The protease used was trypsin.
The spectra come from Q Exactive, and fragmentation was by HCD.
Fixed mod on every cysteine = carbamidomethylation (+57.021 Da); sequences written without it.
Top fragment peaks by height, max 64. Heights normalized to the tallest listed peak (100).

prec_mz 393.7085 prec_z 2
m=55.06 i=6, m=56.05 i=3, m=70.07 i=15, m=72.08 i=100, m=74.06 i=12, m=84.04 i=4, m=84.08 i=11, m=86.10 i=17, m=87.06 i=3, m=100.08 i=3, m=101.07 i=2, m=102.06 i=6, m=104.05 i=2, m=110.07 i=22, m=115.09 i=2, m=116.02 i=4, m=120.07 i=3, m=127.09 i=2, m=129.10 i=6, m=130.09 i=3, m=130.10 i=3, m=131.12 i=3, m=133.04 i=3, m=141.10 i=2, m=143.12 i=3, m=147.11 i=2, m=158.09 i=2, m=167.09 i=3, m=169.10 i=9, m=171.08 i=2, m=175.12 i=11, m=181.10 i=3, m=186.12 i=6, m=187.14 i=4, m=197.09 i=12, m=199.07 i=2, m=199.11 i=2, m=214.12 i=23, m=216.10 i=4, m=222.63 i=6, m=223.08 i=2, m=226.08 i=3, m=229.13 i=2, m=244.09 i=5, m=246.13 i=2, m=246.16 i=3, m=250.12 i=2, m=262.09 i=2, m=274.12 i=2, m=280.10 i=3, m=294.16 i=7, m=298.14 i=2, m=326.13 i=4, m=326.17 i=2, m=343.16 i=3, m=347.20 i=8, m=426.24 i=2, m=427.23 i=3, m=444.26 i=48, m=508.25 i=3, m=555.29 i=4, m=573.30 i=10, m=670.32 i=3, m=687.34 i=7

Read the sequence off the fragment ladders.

Precursor: m/z 393.7085; charge: 2+; neutral mass: 785.402 Da.

y ions: C-terminus first, starting mass water plus a proton (19.018):
y1 175.12: +156.10 = R
y2 246.16: +71.04 = A
y3 347.20: +101.04 = T
y4 444.26: +97.06 = P
y5 573.30: +129.04 = E
y6 687.34: +114.04 = N
Final y -> MH+: 99.07 = V

The b series goes from the N-terminus, and its starting value is a proton (1.007):
b2 214.12: +213.11 = perhaps G + R, or N + V (order unknown)
b3 343.16: +129.04 = E

The spectrum matches VNEPTAR, whose calculated mass is 785.403 Da.

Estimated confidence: 99%
Assignments: 70.07 Imm-P; 72.08 Imm-V; 74.06 Imm-T; 84.04 Imm-E-18; 87.06 Imm-N; 102.06 Imm-E; 158.09 y1-17; 175.12 y1; 181.10 int. PT-18; 186.12 a2; 197.09 b2-17; 199.11 int. PT; 214.12 b2; 216.10 int. NE-28; 222.63 y4^2; 226.08 int. NE-18; 229.13 y2-17; 244.09 int. NE; 246.16 y2; 326.13 b3-17; 343.16 b3; 347.20 y3; 426.24 y4-18; 427.23 y4-17; 444.26 y4; 555.29 y5-18; 573.30 y5; 687.34 y6